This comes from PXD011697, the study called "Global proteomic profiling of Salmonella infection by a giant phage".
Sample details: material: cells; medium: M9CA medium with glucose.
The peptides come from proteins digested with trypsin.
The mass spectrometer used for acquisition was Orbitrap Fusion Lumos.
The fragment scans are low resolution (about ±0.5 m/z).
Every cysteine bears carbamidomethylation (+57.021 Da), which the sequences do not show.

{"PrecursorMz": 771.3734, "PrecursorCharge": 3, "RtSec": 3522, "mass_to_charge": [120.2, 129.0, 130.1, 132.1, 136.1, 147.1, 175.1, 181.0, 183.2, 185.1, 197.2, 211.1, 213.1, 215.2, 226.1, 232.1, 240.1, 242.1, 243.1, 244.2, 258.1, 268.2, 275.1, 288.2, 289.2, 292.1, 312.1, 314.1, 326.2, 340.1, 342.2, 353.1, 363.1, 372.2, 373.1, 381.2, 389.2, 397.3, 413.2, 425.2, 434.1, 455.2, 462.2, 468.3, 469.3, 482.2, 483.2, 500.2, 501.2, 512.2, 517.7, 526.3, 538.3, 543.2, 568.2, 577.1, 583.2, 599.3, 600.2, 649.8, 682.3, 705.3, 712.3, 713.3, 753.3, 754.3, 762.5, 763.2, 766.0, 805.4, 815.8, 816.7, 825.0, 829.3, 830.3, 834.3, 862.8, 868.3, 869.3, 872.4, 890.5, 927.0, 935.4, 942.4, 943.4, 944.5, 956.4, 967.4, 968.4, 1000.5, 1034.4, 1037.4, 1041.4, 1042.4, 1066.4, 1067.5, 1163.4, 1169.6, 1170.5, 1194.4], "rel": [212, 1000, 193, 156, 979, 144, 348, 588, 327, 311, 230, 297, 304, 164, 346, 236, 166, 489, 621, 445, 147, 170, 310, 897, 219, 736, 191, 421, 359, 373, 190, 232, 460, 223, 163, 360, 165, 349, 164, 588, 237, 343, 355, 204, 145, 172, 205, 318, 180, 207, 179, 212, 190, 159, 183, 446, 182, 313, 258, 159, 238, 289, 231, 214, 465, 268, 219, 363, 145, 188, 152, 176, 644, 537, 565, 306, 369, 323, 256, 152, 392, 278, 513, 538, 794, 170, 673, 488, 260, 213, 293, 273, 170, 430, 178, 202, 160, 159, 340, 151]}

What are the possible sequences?
NQAFKNGEFIEVTEKDTEGR
ID confidence: confident, 99%

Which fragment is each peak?
- 243.1: b2
- 935.4: y8
- 577.1: y5
- 314.1: b3
- 862.8: y15^2
- 462.2: y4
- 175.1: y1
- 868.3: b15^2
- 834.3: y7
- 1034.4: y9
- 705.3: y6
- 232.1: y2
- 353.1: y6^2
- 712.3: y12^2
- 1000.5: y17^2
- 120.2: immonium F
- 468.3: y8^2
- 805.4: y14^2
- 1041.4: b18^2
- 215.2: a2 or y2-NH3
- 1163.4: y10
- 872.4: b8-NH3